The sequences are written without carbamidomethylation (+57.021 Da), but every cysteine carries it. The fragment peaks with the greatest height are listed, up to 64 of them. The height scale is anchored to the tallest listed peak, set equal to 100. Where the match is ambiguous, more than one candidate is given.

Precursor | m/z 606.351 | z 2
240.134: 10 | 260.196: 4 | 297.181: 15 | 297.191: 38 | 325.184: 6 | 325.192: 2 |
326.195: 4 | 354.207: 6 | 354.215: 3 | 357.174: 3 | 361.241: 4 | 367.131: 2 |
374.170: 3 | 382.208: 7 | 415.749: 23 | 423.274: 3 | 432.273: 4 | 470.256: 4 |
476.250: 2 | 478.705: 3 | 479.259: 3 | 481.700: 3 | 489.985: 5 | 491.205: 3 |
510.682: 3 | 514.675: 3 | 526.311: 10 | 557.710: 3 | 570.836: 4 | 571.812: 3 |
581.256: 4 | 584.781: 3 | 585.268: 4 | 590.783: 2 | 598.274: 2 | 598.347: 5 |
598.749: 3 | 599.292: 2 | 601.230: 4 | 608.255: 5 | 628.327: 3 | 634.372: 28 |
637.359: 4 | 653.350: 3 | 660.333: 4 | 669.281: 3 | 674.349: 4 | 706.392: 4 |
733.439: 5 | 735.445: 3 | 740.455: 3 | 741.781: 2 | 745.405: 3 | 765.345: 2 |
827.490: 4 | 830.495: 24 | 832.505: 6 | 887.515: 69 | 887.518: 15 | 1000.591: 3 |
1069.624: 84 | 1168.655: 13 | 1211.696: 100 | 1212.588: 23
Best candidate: AAS(-h2o)IGPVTTATLK (prob. 0.90)
Modifications: dehydration on S3; Molecular formula: C54H94N14O17; Monoisotopic mass: 1210.6921 Da; Matched intensity: 60%; Bonds covered: 10 of 12; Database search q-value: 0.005; Source protein: uroporphyrinogen-III C-methyltransferase (Amuc_0896, B2UQJ4); Species: Akkermansia muciniphila; Order not fixed by the main ion series: L12-K13
Peak labels:
ion	m/z
y2	260.196
y3	361.241
y4	432.273
y6	634.372
y7	733.439
y8	830.495
y8++	415.749
y9	887.518
y10	1000.591
y11	1069.624
y12++	570.836
b4	325.184
b5	382.208
b6	479.259
y11-H2O++	526.311
a4	297.191
precursor	1211.696
int S(-h2o)IG	240.134
int PVTTA	470.256

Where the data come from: Sample organism: Akkermansia muciniphila ATCC BAA-835. The peptides result from digestion with trypsin. Instrument of acquisition: timsTOF Pro.